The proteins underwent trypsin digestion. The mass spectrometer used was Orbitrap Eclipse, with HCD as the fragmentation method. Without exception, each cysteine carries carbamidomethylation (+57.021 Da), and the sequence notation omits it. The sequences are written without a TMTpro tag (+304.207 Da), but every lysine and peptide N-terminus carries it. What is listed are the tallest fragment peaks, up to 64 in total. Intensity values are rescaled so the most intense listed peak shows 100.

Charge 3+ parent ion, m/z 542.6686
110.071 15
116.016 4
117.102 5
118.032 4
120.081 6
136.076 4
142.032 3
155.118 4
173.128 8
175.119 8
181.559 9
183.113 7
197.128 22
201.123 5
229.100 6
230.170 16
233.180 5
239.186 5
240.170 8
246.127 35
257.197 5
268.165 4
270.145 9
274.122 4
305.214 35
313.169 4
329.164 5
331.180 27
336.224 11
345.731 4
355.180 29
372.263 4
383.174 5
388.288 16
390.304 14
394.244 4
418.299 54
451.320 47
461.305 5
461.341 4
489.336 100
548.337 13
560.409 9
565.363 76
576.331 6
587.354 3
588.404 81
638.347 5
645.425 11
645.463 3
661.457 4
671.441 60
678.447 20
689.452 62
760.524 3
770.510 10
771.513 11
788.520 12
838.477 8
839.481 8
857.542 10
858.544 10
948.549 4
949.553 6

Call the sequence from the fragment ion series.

Precursor (3+) at m/z 542.6686: neutral mass 1624.984 Da.

y ions read from the C-terminal end; the starting point is water plus a proton (19.018):
y1 451.320: +432.302 = K(+304.21)
y2 565.363: +114.043 = N
y3 678.447: +113.084 = L/I
y4 838.477: +160.030 = C(+57.02)
MH+ exceeds the last y ion by 787.51, corresponding to a stretch of undetermined residues

The b ions, taken from the N-terminus, build up from a proton (1.007):
b1 418.299: +417.292 = L/I with the terminal +304.21
b2 489.336: +71.037 = A
b3 588.404: +99.068 = V
b4 689.452: +101.048 = T
b5 788.520: +99.068 = V
b6 948.549: +160.029 = C(+57.02)
The gap from the last b ion to the whole peptide (MH+, less water) is 659.43, which corresponds to a stretch of undetermined residues

This spectrum was matched to LAVTVCINK, which has a computed mass of 1624.983 Da. Note that the steps do not separate L from I.

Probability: 0.99
Fragment assignments: y1 451.320, y2 565.363, y3 678.447, y4 838.477, b1 418.299, b2 489.336, b3 588.404, b4 689.452, b5 788.520, b6 948.549, y2-NH3 548.337, b4-H2O 671.441, b5-H2O 770.510, a1 390.304, a2 461.341, a3 560.409, a4 661.457, a5 760.524, internal VT-CO 173.128, internal VT-H2O 183.113, internal VT 201.123, internal CI-CO 246.127, internal CI 274.122, intact tag 305.214, y4 isotope 839.481